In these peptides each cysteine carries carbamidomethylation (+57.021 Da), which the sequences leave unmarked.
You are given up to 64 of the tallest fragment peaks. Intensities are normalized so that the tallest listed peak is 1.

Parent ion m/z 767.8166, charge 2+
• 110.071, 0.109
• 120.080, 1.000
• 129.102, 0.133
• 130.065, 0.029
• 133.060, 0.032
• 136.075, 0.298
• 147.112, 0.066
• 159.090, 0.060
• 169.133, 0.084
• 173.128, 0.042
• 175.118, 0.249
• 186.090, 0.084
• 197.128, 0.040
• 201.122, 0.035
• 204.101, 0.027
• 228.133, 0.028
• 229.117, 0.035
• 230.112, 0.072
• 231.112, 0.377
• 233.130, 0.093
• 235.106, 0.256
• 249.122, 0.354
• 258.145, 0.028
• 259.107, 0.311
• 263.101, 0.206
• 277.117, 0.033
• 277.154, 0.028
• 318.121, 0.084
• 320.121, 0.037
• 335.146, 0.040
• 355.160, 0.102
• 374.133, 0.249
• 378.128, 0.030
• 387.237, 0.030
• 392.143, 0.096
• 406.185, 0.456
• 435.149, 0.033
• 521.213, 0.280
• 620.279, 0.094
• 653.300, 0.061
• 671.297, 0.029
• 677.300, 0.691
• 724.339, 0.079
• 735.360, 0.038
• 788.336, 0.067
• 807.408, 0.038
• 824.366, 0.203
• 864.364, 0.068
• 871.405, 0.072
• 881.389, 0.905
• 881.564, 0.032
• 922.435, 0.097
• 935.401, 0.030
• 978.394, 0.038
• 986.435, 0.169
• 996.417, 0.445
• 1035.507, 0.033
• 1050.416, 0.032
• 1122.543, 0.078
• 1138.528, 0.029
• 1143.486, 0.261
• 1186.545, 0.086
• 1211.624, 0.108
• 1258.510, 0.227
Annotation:
mz,ion
175.118,y1
335.146,y2
406.185,y3
521.213,y4
620.279,y5
677.300,y6
824.366,y7
881.389,y8
996.417,y9
1143.486,y10
1258.510,y11
277.117,b2
392.143,b3
318.121,y2-NH3
864.364,y8-NH3
259.107,b2-H2O
374.133,b3-H2O
249.122,a2
235.106,int. FD-CO
263.101,int. FD
320.121,int. FDG
378.128,int. DFD
435.149,int. DFDG
120.080,imm. F
Interpretation: EFDFDGFGVDACR
Match confidence: secure
PTMs: only the fixed ones; Theoretical neutral mass: 1533.6194 Da; Mass error: -0.5 ppm; Intensity explained: 69%; Source protein: CAPNN (MEDL_14116, A0A8S3QR75); Residues whose order the peaks leave open: E1-F2

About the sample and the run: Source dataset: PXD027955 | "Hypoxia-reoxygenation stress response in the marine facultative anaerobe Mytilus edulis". This one is from Mytilus edulis. Sample details: material: digestive gland mitochondria; extract: phosphoprotein enrichment; treatment: normoxic control. Digestion enzyme: trypsin. Which instrument? Q Exactive.